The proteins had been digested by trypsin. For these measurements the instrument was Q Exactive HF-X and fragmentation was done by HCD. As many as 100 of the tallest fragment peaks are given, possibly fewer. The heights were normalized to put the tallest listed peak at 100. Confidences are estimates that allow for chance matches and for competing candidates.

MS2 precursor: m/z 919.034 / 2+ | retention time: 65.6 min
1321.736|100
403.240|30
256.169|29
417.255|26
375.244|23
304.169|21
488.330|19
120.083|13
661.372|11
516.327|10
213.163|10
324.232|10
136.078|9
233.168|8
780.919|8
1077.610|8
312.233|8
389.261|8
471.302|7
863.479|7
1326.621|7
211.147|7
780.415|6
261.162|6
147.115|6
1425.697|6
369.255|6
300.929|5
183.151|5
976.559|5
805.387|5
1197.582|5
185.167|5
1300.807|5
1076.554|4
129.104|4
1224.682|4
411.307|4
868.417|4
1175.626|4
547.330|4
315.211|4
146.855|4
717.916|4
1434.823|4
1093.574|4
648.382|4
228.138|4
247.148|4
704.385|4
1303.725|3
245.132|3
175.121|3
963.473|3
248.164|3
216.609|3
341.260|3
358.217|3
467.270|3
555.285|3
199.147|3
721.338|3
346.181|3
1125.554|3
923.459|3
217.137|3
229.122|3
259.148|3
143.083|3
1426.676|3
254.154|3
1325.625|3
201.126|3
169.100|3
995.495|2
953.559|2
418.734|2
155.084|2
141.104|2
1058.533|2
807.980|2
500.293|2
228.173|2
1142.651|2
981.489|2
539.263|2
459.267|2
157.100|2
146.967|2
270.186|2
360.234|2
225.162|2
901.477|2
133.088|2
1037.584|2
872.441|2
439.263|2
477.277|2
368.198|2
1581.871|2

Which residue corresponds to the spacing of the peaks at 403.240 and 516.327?
The gap equals 113.087 and corresponds to leucine or isoleucine (L/I), which has a residue mass of 113.084.

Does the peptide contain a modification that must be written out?
No.

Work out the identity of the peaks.
120.083	immonium F
129.104	a2
147.115	y1
157.100	b2
228.173	a3
256.169	b3
304.169	internal GVF
341.260	y3-H2O
346.181	internal PFT
358.217	internal FIP
360.234	internal VFI
375.244	a4
403.240	b4
417.255	internal GVFI
459.267	internal IPFT
488.330	a5
516.327	b5
547.330	y5
648.382	y6
661.372	y12^2
717.916	y13^2
863.479	y8
976.559	y9
1077.610	y10
1224.682	y11
1303.725	y12-H2O
1321.736	y12
1434.823	y13

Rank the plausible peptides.
VGVFIPFTLSQTGMLVK - confident, 99%

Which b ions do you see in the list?
b2, b3, b4 and b5.